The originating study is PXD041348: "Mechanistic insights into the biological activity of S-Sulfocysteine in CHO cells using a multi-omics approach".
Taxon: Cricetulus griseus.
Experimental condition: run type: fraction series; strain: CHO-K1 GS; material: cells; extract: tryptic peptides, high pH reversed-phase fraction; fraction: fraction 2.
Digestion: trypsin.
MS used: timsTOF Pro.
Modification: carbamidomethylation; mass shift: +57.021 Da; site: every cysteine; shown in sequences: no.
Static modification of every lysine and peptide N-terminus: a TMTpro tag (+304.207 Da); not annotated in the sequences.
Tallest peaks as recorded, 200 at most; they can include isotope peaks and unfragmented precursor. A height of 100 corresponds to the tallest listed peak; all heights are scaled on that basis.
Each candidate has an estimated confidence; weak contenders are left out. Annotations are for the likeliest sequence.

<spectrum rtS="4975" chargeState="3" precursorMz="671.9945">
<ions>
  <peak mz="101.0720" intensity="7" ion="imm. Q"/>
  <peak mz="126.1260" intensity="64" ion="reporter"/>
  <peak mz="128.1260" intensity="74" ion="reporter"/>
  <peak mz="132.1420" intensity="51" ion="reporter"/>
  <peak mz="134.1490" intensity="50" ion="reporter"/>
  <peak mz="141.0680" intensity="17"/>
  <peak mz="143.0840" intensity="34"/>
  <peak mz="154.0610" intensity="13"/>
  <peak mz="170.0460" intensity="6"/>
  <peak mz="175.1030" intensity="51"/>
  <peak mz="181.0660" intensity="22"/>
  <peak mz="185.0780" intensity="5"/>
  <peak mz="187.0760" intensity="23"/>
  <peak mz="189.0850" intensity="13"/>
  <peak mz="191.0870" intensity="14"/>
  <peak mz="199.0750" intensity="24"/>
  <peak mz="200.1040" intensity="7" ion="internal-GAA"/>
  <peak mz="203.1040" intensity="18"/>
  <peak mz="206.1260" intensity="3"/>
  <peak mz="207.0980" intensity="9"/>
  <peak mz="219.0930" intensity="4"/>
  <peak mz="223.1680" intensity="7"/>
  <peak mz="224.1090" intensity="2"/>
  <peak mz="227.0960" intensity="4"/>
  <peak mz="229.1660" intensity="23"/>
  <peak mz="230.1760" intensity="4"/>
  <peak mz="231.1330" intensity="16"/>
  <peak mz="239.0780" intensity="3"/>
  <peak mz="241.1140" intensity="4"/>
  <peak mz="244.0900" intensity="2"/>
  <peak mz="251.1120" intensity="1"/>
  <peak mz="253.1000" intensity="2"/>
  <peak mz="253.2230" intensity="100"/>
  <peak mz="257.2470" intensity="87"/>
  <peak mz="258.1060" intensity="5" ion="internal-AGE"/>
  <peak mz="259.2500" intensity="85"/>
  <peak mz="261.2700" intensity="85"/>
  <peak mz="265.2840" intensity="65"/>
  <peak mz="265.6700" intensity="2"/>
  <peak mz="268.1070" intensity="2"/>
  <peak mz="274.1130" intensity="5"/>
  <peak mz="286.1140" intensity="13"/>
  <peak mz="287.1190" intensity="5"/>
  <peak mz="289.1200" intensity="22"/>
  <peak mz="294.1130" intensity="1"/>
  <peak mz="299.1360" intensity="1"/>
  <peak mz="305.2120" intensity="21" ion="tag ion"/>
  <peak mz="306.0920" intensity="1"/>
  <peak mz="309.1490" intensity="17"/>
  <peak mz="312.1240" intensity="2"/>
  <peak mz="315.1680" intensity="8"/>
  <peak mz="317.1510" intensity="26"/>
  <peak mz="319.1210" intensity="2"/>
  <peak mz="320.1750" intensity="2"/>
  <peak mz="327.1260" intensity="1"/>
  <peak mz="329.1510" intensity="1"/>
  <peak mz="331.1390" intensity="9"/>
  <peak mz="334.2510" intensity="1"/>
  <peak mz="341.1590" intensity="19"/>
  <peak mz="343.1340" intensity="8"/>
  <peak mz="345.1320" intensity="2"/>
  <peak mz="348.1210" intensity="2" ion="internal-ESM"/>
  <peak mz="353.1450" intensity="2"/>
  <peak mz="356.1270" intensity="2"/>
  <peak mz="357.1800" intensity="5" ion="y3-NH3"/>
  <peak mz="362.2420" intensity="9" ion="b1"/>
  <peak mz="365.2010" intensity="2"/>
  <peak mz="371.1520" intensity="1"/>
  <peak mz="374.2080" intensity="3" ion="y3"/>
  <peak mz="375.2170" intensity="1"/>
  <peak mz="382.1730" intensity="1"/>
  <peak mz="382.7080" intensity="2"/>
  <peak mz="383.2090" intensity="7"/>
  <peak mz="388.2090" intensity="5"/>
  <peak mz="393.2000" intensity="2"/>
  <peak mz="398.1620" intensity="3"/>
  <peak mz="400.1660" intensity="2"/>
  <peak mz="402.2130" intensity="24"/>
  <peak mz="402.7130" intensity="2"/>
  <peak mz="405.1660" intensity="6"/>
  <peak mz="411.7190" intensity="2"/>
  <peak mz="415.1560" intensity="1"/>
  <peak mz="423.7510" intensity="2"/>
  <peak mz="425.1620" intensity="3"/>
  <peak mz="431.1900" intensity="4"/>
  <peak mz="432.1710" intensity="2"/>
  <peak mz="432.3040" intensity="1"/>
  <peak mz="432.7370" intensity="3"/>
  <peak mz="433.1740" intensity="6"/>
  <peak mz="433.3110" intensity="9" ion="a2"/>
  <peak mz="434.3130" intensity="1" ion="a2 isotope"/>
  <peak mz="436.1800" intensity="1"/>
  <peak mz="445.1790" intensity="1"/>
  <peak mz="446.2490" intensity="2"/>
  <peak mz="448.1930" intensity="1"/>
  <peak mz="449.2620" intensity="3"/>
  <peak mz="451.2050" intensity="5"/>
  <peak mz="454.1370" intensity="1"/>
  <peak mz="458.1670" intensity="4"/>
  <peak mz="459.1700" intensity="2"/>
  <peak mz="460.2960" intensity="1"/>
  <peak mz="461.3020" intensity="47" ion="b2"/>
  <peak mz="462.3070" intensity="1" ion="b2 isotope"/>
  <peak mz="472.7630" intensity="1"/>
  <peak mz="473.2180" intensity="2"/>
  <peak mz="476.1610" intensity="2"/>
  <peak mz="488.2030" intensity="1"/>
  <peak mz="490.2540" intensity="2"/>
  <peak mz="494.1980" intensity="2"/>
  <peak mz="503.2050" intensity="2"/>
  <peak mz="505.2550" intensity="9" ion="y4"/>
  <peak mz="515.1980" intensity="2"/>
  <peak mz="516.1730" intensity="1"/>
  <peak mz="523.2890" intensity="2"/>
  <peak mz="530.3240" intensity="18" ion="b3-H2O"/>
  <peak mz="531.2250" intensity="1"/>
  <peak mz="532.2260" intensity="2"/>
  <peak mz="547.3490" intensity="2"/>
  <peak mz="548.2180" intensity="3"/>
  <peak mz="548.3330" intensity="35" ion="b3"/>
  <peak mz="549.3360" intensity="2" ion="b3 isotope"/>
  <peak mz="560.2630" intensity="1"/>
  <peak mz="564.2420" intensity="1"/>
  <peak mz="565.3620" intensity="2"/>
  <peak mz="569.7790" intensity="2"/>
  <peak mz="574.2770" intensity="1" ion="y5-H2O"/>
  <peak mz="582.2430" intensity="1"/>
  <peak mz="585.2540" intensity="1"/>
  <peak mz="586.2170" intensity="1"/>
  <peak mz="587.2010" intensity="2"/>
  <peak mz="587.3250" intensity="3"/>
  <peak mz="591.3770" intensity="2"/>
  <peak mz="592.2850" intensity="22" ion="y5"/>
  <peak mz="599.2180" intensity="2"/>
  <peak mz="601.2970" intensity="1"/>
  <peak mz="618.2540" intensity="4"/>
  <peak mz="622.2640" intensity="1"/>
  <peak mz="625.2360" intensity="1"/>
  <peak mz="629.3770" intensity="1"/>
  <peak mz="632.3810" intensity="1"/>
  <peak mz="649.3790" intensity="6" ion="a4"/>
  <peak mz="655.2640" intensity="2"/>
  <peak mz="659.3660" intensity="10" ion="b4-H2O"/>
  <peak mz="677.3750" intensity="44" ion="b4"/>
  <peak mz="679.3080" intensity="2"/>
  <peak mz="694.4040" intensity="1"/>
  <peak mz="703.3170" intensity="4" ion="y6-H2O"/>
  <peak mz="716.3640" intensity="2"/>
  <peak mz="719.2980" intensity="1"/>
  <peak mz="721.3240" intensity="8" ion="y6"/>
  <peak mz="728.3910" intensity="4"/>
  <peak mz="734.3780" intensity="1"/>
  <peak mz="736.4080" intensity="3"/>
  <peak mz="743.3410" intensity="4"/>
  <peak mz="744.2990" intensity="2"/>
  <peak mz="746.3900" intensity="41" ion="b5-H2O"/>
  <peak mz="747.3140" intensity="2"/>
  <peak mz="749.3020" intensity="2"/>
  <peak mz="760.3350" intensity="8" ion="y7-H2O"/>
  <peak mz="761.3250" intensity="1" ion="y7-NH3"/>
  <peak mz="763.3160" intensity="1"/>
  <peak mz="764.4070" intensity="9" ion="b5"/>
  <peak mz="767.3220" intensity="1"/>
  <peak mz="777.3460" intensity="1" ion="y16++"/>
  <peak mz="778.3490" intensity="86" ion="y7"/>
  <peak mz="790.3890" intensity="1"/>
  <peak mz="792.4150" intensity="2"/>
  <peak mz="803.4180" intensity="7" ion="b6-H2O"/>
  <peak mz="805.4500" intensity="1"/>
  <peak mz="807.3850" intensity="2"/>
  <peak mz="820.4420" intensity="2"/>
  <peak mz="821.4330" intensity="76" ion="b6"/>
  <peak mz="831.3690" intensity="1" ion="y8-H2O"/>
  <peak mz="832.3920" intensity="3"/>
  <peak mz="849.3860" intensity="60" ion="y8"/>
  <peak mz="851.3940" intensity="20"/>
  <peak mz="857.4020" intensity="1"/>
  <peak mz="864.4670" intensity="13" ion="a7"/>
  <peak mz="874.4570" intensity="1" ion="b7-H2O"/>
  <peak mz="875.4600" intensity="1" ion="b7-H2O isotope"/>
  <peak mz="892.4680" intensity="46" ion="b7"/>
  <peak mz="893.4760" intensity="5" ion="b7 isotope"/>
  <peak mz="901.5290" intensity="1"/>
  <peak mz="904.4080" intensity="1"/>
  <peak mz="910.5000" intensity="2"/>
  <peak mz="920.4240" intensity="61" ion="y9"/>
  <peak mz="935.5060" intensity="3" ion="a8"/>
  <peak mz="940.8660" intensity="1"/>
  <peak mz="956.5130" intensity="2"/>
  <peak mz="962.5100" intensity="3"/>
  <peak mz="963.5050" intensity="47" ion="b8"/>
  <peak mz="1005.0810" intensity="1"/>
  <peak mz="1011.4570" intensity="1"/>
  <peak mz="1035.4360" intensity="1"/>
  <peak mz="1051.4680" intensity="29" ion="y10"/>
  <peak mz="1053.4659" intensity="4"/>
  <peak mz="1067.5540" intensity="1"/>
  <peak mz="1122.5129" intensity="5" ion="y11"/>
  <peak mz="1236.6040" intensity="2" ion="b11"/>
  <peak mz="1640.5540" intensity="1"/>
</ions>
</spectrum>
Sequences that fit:
#1 GVSESGAAMAAGESMAQR - high, 99%
Formula: C74[13C]7H137N23[15N]2O30S2
Matched intensity: 48%
Backbone bonds with an ion: 15 of 17
Observed mass: 2012.962 Da
Order not fixed by the main ion series: A16-R18